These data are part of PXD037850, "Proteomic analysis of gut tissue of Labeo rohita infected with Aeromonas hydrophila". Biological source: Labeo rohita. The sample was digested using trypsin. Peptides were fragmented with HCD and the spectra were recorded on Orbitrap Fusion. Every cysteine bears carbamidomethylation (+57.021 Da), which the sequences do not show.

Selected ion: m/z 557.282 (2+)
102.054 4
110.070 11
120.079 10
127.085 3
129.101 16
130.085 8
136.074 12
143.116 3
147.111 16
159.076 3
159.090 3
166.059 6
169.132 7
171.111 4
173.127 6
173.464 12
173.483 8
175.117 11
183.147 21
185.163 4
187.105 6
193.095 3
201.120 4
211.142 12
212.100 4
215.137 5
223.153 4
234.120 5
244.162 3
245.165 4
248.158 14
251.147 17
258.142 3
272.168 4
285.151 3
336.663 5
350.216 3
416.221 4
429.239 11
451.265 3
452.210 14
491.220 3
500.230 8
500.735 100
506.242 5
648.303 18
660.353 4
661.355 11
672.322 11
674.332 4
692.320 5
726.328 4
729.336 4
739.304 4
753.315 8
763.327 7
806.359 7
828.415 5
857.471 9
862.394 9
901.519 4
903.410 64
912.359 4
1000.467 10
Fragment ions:
- y1 +K, 147.11
- y2 +T, 248.16
- y4 +EE, 506.24
- y5 +W, 692.32
- y6 +N, 806.36
- y7 +P, 903.41
- y7^2+, 452.21
- y8 +P, 1000.47
- y8^2+, 500.74
- b2 +IP, 211.14
- y1-H2O, 129.10
- y1-NH3, 130.09
- a2, 183.15
- internal-PN, 212.10
- internal-PPNWEE, 753.32
- Imm-E, 102.05
- Imm-W, 159.09
Match: IPPNWEETK
How sure: high
Next best: none
Modified residues: none; Chemical formula: C51H76N12O16; Theoretical neutral mass: 1112.5502 Da